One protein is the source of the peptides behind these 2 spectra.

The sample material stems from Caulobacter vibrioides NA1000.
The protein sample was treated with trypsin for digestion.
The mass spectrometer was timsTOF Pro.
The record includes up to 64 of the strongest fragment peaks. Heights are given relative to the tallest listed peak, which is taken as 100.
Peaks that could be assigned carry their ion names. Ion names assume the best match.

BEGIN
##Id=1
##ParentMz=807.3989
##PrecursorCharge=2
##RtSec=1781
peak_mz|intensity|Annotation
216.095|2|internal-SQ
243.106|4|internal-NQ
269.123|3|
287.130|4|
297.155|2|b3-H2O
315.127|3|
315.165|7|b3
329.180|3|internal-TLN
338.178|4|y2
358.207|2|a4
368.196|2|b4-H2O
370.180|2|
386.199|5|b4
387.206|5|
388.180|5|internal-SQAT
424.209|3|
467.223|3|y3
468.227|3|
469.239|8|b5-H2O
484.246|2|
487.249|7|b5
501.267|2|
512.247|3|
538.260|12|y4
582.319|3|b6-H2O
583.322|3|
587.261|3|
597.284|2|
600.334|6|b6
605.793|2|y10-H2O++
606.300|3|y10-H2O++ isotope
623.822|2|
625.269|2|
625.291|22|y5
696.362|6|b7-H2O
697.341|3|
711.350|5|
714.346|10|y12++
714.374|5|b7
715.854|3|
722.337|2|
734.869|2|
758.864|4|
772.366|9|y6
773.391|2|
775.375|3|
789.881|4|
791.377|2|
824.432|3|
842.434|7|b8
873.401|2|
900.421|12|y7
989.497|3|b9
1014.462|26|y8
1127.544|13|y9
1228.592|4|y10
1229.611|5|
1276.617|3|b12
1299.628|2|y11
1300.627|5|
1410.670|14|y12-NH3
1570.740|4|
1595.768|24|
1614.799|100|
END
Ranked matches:
* VSQATLNQFSAEYR (0.99)

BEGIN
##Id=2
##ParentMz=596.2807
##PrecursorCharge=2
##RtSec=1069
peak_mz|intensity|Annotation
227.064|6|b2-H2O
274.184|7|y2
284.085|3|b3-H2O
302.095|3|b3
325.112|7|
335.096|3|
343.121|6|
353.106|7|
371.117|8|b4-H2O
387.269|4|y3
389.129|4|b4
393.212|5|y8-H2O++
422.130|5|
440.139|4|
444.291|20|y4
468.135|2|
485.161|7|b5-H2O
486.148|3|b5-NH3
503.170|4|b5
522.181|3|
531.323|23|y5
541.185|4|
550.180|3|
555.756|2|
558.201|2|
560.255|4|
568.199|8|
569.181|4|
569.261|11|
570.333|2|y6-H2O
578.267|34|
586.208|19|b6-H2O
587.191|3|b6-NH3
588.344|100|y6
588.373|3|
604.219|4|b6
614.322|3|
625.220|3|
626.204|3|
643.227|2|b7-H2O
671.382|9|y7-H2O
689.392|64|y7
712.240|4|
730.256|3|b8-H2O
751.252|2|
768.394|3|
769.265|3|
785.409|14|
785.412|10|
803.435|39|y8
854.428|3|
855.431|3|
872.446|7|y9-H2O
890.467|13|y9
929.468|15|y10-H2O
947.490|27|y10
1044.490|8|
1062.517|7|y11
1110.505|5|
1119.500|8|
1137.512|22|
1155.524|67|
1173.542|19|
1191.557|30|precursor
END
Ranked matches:
* EDGSNTGSGLVR (0.99)

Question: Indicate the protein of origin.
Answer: TonB-dependent receptor (CCNA_00210, A0A0H3C4Q2).

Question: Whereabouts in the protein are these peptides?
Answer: EDGSNTGSGLVR (345-356), VSQATLNQFSAEYR (459-472).

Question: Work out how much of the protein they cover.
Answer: Of 803 residues, they cover 26 (3%).